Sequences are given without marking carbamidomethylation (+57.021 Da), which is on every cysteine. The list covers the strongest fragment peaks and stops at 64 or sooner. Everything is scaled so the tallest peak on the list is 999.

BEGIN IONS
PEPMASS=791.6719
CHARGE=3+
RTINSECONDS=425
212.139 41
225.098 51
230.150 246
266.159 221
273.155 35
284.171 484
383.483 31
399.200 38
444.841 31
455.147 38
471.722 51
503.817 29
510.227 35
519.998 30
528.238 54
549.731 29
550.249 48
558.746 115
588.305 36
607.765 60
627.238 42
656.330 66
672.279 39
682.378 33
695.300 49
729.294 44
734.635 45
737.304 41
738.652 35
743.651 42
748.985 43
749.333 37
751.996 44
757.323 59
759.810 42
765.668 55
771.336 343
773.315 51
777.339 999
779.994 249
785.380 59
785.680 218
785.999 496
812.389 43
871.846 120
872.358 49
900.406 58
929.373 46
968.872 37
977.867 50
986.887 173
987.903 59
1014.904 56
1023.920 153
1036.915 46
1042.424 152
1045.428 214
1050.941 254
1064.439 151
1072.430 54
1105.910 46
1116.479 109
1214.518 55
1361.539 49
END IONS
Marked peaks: {"284.171": "y2", "399.200": "y3", "528.238": "y4", "656.330": "y5", "785.380": "y6", "900.406": "y7", "1116.479": "y9", "558.746": "y9^2", "759.810": "y13^2", "871.846": "y15^2", "929.373": "y16^2", "986.887": "y17^2", "1050.941": "y18^2", "743.651": "y19^3", "273.155": "b2", "471.722": "b8^2", "737.304": "b13^2", "987.903": "b17^2", "1045.428": "b18^2", "266.159": "y2-H2O", "510.227": "y4-H2O", "549.731": "y9-H2O^2", "977.867": "y17-H2O^2", "1042.424": "y18-NH3^2", "1036.915": "b18-NH3^2", "785.680": "precursor-H2O^3", "785.999": "precursor-NH3^3", "225.098": "int SH"}
First choice: (carb)-TKKDDSHSAEDSEDEKEDHK (confidence 99%)
PTMs: carbamylation on the N-terminus; Monoisotopic mass: 2372.0000 Da; Mass error: -2.6 ppm; Explained intensity: 49%; Cleavages seen: 14 of 19; Observed mass: 2371.994 Da; Order not shown by the fragments: S6-H7, A9-D11, S12-E13, H19-K20

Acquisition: The origin of the sample is Homo sapiens. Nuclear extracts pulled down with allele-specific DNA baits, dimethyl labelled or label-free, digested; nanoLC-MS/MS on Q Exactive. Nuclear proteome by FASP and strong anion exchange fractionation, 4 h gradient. The digest was prepared with trypsin. How were the ions fragmented? By HCD.